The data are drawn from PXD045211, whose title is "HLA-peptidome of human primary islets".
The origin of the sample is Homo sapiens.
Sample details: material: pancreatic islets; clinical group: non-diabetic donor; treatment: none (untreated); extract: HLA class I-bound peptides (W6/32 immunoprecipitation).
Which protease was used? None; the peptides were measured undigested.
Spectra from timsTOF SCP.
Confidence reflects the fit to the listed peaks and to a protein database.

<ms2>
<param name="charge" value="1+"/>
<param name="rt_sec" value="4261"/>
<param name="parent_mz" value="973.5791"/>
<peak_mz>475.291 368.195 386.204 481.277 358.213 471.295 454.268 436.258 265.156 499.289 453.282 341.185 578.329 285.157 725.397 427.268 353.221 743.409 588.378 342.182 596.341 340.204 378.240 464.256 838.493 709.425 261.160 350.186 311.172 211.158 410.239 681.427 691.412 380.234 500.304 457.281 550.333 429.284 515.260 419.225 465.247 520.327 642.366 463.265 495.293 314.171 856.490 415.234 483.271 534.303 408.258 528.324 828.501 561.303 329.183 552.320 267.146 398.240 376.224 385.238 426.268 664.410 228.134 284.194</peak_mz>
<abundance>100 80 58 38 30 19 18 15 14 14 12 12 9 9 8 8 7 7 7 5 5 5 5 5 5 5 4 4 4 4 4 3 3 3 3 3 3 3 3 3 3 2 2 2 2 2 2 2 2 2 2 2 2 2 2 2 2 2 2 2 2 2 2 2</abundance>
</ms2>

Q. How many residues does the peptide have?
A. It has 9 residues.

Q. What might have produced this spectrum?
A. GLNTIPLFV
Conf.: firm, 99%

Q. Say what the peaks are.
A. 265.16 -> y2, 378.24 -> y3, 475.29 -> y4, 588.38 -> y5, 285.16 -> b3, 386.20 -> b4, 499.29 -> b5, 596.34 -> b6, 709.43 -> b7, 856.49 -> b8, 457.28 -> y4-H2O, 368.20 -> b4-H2O, 481.28 -> b5-H2O, 578.33 -> b6-H2O, 691.41 -> b7-H2O, 838.49 -> b8-H2O, 358.21 -> a4, 471.30 -> a5, 681.43 -> a7, 828.50 -> a8, 228.13 -> int. LN, 261.16 -> int. LF, 311.17 -> int. LNT-H2O, 329.18 -> int. LNT

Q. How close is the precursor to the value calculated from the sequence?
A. The theoretical value, m/z 973.5717, yields a relative error of +7.6 ppm.